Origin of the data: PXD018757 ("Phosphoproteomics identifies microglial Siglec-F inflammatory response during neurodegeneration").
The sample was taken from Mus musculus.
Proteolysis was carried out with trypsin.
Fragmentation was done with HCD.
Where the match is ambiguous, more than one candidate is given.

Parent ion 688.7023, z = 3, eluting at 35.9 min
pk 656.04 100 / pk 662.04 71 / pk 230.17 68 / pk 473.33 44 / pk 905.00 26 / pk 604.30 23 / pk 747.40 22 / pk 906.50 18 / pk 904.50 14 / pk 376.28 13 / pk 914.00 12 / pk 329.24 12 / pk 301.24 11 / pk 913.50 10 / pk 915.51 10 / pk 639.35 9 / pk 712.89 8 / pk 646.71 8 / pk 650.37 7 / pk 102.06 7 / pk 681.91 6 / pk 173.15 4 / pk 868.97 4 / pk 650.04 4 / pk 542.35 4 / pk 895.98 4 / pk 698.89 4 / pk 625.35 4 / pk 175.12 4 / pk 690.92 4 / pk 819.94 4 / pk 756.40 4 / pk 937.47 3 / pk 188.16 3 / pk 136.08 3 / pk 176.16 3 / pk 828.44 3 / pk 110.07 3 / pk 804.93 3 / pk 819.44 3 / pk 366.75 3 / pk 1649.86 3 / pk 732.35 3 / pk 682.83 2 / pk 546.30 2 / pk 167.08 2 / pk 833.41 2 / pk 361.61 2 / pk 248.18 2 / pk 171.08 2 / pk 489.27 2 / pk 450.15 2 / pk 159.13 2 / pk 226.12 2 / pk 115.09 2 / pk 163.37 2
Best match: [+229.1629]-VC[+57.0215]DQTSK[+229.1629]FS[+79.9663]PK[+229.1629]
Estimated confidence: secure, 99%
Runners-up: n/a
Modifications: a TMT 6/10/11-plex tag on the N-terminus, carbamidomethylation on C2, a TMT 6/10/11-plex tag on K7, phosphorylation on S9 and a TMT 6/10/11-plex tag on K11
Elemental formula: C79[13C]12H150N18[15N]3O28PS
Precursor mass error: +5.8 ppm
Matched intensity: 55%
Bonds covered: 9 of 10
Protein: Transcriptional regulator ATRX (Atrx, Q61687)
Protein positions: 307-317
Species: Mus musculus
Stretches of unproven order: S6-K7
Peak identities: whole tag 230.17, a1 301.24, b1 329.24, y1 376.28, y2 473.33, b2 489.27, y3-H3PO4 542.35, b3 604.30, b7^2 639.35, precursor-H3PO4^3 656.04, y8-H3PO4^2 681.91, b8^2 712.89, b4 732.35, b9-H3PO4^2 747.40, y10-H3PO4^2 819.44, y10-H3PO4^2 iso1 819.94, b5 833.41